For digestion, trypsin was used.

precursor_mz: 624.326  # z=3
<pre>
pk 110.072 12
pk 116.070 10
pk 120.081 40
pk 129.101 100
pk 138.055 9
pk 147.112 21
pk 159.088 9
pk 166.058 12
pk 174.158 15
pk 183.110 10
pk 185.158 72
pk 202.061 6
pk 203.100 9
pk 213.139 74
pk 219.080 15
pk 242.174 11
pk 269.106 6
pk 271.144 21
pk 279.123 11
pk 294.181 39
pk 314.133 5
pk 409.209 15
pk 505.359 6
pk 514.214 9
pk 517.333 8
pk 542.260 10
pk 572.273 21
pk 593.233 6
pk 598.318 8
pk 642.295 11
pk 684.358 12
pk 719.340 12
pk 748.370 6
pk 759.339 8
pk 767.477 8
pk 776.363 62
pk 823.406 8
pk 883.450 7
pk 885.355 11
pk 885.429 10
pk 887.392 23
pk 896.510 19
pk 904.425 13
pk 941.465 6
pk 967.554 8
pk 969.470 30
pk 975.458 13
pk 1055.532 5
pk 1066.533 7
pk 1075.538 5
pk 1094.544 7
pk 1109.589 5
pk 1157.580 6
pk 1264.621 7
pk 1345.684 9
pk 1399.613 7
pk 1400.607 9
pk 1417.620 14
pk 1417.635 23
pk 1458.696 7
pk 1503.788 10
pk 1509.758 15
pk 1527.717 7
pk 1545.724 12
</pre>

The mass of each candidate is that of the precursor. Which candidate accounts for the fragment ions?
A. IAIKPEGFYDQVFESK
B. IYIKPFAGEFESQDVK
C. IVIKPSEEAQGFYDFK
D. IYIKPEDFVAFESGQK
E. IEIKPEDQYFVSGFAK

Select C (IVIKPSEEAQGFYDFK). Matched b and y ions by option: 1 for A, 1 for B, 12 for C, 1 for D and 2 for E.

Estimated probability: 99%
Annotation:
- 129.101: y1-H2O
- 776.363: y6
- 120.081: immonium F
- 294.181: y2
- 887.392: y7-NH3
- 572.273: y4
- 147.112: y1
- 896.510: b8
- 409.209: y3
- 1417.620: y12
- 975.458: y8
- 904.425: y7
- 1545.724: y13
- 719.340: y5
- 514.214: PSEEA internal
- 1400.607: y12-NH3
- 759.339: y6-NH3
- 967.554: b9
- 1527.717: y13-H2O
- 1399.613: y12-H2O
- 314.133: PSE internal